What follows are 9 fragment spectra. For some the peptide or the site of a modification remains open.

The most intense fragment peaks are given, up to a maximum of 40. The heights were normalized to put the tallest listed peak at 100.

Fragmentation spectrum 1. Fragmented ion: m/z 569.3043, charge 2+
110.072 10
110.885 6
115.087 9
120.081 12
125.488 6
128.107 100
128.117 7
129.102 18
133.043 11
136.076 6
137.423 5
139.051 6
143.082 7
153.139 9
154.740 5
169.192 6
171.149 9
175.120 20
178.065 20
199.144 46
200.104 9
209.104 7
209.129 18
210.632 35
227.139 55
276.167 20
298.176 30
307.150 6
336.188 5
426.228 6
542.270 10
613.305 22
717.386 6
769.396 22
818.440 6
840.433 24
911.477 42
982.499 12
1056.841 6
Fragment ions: 110.072 (immonium H); 115.087 (internal AA-CO); 128.107 (a1); 143.082 (internal AA); 175.120 (y1); 199.144 (a2); 200.104 (internal AAG); 209.104 (internal AH); 209.129 (b2-H2O); 227.139 (b2); 276.167 (y2); 298.176 (b3); 426.228 (b5); 542.270 (y4); 613.305 (y5); 769.396 (y7); 840.433 (y8); 911.477 (y9); 982.499 (y10)
Top candidate: (ac)-LAAAGVAHETR
Estimated probability: 0.85
Could also be: none close
Modifications: acetylation on the N-terminus
Theoretical neutral mass: 1136.5938 Da
Precursor error: +0.2 ppm

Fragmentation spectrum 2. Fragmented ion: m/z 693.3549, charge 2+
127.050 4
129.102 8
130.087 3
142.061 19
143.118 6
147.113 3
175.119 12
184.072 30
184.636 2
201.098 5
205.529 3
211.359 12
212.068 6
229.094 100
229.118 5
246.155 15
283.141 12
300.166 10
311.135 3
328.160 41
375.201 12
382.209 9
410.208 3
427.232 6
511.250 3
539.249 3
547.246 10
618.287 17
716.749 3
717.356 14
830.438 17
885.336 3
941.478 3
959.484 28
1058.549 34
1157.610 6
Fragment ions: 175.119 (y1); 201.098 (a2); 212.068 (b2-NH3); 229.094 (b2); 229.118 (internal VE); 246.155 (y2); 300.166 (a3); 311.135 (b3-NH3); 328.160 (b3); 375.201 (y3); 410.208 (b4-NH3); 427.232 (b4); 539.249 (b5-NH3); 547.246 (y5); 618.287 (y6); 717.356 (y7); 830.438 (y8); 941.478 (y9-H2O); 959.484 (y9); 1058.549 (y10); 1157.610 (y11)
Top candidate: (cam)-GNVVELVAGDEAR
Estimated probability: 0.60
Could also be: none close

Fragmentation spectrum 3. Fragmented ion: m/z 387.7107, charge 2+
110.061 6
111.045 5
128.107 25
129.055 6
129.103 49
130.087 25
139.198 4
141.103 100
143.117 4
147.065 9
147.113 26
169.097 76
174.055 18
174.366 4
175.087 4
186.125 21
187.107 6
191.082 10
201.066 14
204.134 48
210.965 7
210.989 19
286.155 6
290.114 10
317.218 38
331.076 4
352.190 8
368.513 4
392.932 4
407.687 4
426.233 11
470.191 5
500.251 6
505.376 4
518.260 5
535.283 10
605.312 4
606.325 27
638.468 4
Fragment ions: 129.103 (y1-H2O); 130.087 (y1-NH3); 141.103 (a2); 147.113 (y1); 169.097 (b2); 186.125 (y2-H2O); 187.107 (y2-NH3); 204.134 (y2); 290.114 (internal AW(diox)); 317.218 (y3); 352.190 (y6²⁺); 500.251 (internal PAW(diox)L); 518.260 (y4-NH3); 535.283 (y4); 606.325 (y5)
Top candidate: APAW(diox)LGK
Estimated probability: 0.90
Could also be: none close
Modifications: dioxidation on W4
Theoretical neutral mass: 773.4072 Da
Precursor error: -0.4 ppm

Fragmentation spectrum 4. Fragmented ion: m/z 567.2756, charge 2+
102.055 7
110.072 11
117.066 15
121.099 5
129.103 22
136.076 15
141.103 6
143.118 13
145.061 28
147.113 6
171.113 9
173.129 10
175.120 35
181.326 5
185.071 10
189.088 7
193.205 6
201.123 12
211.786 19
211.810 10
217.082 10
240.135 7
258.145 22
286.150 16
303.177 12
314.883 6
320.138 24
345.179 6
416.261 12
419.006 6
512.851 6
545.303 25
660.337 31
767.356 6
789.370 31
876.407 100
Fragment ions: 102.055 (immonium E); 117.066 (a2); 143.118 (internal GL-CO); 145.061 (b2); 171.113 (internal GL); 173.129 (internal LS-CO); 175.120 (y1); 189.088 (internal SE-CO); 201.123 (internal LS); 217.082 (internal SE); 240.135 (b3-H2O); 258.145 (b3); 286.150 (y2-NH3); 303.177 (y2); 345.179 (b4); 416.261 (y3); 545.303 (y4); 660.337 (y5); 789.370 (y6); 876.407 (y7)
Top candidate: SGLSEDEIQR
Estimated probability: 0.99
Could also be: none close
Modifications: none
Theoretical neutral mass: 1132.5360 Da
Precursor error: +0.5 ppm

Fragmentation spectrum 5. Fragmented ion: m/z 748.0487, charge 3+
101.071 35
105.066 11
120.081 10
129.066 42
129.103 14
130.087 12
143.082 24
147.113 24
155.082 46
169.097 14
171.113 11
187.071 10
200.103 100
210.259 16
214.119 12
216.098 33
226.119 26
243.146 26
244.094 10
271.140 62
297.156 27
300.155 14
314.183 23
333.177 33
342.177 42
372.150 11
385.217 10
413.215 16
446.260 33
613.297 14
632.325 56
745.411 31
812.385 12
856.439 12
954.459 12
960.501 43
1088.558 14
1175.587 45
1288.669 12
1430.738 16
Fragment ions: 101.071 (a2); 129.066 (b2); 129.103 (y1-H2O); 130.087 (y1-NH3); 143.082 (internal AA); 147.113 (y1); 171.113 (internal AV); 187.071 (internal GE); 200.103 (b3); 214.119 (internal AAA); 216.098 (internal SQ); 243.146 (a4); 244.094 (internal AGN(deam)); 271.140 (b4); 300.155 (internal LGE); 314.183 (a5); 333.177 (y3); 342.177 (b5); 385.217 (a6); 413.215 (b6); 446.260 (y4); 632.325 (y6); 745.411 (y7); 812.385 (b11); 856.439 (y8-NH3); 954.459 (b13); 960.501 (y9); 1088.558 (y10); 1175.587 (y11); 1288.669 (y12); 1430.738 (y14)
Top candidate: GAAAAAGN(deam)GAVAALSQSQLGELGEK
Estimated probability: 0.90
Could also be: none close
Modifications: deamidation on N8
Theoretical neutral mass: 2241.1237 Da
Precursor error: +0.3 ppm

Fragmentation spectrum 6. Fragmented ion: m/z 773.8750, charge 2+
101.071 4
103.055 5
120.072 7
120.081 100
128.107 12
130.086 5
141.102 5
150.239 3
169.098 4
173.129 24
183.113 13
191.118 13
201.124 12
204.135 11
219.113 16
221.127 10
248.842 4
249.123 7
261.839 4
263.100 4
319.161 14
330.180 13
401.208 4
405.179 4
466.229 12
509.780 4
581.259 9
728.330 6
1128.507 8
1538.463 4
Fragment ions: 120.081 (immonium F); 173.129 (a2); 183.113 (b2-H2O); 191.118 (internal FA-CO); 201.124 (b2); 204.135 (y1); 219.113 (internal FA); 221.127 (internal TF-CO); 249.123 (internal TF); 263.100 (internal FD); 319.161 (y2); 330.180 (b3-H2O); 405.179 (internal FAAD); 466.229 (y3); 581.259 (y4); 728.330 (y5); 1128.507 (y9)
Top candidate: VTFAADTLFDFDK(cam)
Estimated probability: 0.40
Could also be: VTFAADTLFDFD(cam)K - 0.30
The fragments leave the site open.

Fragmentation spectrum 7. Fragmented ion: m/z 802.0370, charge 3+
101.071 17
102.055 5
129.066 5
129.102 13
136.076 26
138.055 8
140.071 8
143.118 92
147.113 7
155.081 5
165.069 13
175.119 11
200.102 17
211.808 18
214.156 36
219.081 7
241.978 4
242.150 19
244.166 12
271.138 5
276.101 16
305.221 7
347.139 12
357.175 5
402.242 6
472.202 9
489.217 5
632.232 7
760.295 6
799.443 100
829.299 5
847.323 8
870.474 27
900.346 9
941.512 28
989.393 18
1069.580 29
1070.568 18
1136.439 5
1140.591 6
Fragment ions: 101.071 (immonium Q); 129.066 (internal AG); 143.118 (a1); 175.119 (y1); 200.102 (internal QA); 214.156 (a2); 219.081 (internal AM(ox)); 242.150 (b2); 271.138 (internal AGAA); 276.101 (internal M(ox)Q); 347.139 (internal AM(ox)Q); 357.175 (b3); 402.242 (y4); 472.202 (b4); 632.232 (b5); 760.295 (b6); 799.443 (y8); 829.299 (b7-H2O); 847.323 (b7); 870.474 (y9); 900.346 (b8-H2O); 941.512 (y10); 989.393 (b9); 1069.580 (y12); 1136.439 (b10); 1140.591 (y13)
Top candidate: (cam)-LADDC(cam)QSAAM(ox)QAGAAAPTQAGGLR
Estimated probability: 0.70
Could also be: none close

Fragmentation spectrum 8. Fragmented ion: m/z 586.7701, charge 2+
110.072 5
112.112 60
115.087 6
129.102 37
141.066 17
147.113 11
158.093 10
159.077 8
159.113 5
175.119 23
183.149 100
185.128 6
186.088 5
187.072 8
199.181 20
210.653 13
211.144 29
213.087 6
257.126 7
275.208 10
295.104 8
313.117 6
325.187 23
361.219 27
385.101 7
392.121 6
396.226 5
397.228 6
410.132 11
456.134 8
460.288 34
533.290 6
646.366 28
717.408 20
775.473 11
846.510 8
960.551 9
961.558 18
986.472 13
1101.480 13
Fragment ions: 158.093 (y1-NH3); 159.077 (a2); 175.119 (y1); 187.072 (b2); 361.219 (y3); 385.101 (internal DN(-nh3)GD); 456.134 (b5); 460.288 (y4); 646.366 (y5); 717.408 (y6); 986.472 (y9)
Top candidate: ADN(-nh3)GDAWVSVR
Estimated probability: 0.70
Could also be: none close

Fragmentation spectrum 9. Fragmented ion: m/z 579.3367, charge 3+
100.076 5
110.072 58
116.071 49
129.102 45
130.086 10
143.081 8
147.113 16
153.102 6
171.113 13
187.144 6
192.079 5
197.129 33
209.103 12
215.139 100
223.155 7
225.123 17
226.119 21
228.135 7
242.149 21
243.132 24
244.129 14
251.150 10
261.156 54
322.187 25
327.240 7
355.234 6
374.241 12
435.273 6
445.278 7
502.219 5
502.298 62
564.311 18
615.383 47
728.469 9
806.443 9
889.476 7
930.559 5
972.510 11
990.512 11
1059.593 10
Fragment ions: 110.072 (immonium H); 116.071 (a1); 129.102 (y1-H2O); 130.086 (y1-NH3); 147.113 (y1); 171.113 (internal IG); 209.103 (internal AH); 215.139 (a2); 223.155 (internal HL-CO); 225.123 (b2-H2O); 228.135 (internal LN); 242.149 (internal IGA); 243.132 (b2); 244.129 (y2-NH3); 251.150 (internal HL); 261.156 (y2); 322.187 (internal LAH); 355.234 (internal IIGA); 374.241 (y3); 435.273 (internal LAHL); 445.278 (y4); 502.298 (y5); 564.311 (b5); 615.383 (y6); 728.469 (y7); 806.443 (b7); 889.476 (b8-H2O); 930.559 (y9); 990.512 (b9-H2O); 1059.593 (y10)
Top candidate: (ac)-TVLAHLETTIIGALNK
Estimated probability: 0.90
Could also be: none close
Modifications: acetylation on the N-terminus
Theoretical neutral mass: 1734.9880 Da
Precursor error: +0.2 ppm

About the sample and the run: This sample is of Cupriavidus necator H16 origin. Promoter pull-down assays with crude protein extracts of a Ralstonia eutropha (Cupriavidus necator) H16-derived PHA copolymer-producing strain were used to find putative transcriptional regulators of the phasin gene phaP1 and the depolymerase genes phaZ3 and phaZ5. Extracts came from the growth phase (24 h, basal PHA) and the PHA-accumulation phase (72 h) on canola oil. The protease here was trypsin. Acquisition was done on Q Exactive HF. The peak lists were processed by MaxQuant, which moves fragments of known charge to their 1+ m/z.